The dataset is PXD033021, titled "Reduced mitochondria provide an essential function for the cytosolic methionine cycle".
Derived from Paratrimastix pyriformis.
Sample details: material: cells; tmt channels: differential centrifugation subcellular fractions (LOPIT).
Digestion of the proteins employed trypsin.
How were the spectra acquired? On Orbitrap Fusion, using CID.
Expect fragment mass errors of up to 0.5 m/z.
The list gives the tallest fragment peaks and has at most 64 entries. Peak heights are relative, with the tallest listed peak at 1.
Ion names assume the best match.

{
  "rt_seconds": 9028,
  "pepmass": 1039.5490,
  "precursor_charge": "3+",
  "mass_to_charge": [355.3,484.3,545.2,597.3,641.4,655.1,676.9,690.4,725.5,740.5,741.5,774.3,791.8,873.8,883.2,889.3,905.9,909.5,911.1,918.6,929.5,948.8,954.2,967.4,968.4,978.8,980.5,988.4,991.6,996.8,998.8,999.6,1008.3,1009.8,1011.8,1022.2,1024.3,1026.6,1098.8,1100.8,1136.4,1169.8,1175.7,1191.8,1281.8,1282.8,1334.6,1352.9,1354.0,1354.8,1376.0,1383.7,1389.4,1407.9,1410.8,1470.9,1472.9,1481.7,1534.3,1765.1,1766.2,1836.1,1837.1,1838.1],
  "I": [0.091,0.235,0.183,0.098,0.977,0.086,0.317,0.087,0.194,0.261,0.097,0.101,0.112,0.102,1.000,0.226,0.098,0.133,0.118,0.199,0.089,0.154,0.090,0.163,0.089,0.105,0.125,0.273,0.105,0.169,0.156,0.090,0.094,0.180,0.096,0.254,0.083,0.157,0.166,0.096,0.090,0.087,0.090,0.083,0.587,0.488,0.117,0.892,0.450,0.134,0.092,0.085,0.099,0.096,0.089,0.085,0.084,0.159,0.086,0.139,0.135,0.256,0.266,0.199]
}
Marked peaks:
mz,ion
774.3,y7
889.3,y8 +D
988.4,y9 +V
1410.8,y13
1481.7,y14 +A
1765.1,y17 +PGE
883.2,y17(2+)
740.5,b5
1352.9,b11
676.9,b11(2+)
967.4,b17(2+)
641.4,y12(2+) or b10(2+)
909.5,b16-18(2+) or y18-18(2+)
918.6,y18(2+) or b16(2+)
1281.8,y12 or b10
1836.1,b16 or y18
1354.0,b11 isotope
1766.2,y17 isotope
Candidate: [TMT6plex]-GLIVQPMAELAPGEAEPPVVDFGNSPPR 0.90
PTMs: a TMT 6/10/11-plex tag on the N-terminus
Monoisotopic mass: 3115.6215 Da
Precursor mass error: +1.2 ppm
Share of listed intensity explained: 52%
Source protein: Uncharacterized protein (PAPYR_5637, A0ABQ8UMV8)
Residues: 544-571
Organism: Paratrimastix pyriformis
Observed mass: 3115.625 Da